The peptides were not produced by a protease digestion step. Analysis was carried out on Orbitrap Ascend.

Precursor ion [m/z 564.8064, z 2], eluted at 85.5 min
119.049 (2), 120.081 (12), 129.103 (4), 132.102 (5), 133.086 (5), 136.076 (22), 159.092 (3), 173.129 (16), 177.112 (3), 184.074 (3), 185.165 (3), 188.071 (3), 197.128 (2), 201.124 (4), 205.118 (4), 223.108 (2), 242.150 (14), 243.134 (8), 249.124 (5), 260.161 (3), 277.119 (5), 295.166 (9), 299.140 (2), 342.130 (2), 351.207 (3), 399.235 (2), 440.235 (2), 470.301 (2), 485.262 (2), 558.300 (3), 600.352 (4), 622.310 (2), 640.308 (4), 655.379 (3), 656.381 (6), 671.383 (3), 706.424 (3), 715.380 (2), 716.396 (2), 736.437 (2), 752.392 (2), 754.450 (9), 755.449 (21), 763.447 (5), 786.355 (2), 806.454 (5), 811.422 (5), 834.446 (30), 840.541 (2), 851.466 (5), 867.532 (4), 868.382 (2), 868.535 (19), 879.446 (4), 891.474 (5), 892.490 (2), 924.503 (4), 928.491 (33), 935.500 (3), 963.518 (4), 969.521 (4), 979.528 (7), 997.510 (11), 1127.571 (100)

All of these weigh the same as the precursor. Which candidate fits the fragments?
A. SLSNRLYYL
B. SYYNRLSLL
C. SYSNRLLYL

A, that is, SLSNRLYYL. The counts of b and y ions that match are 8 for A, 2 for B and 4 for C.

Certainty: 0.99
Ions assigned:
* 132.102 = y1
* 136.076 = imm Y
* 173.129 = a2
* 201.124 = b2
* 260.161 = a3
* 295.166 = y2
* 558.300 = b5
* 671.383 = b6
* 806.454 = a7
* 834.446 = b7
* 928.491 = y7
* 969.521 = a8
* 997.510 = b8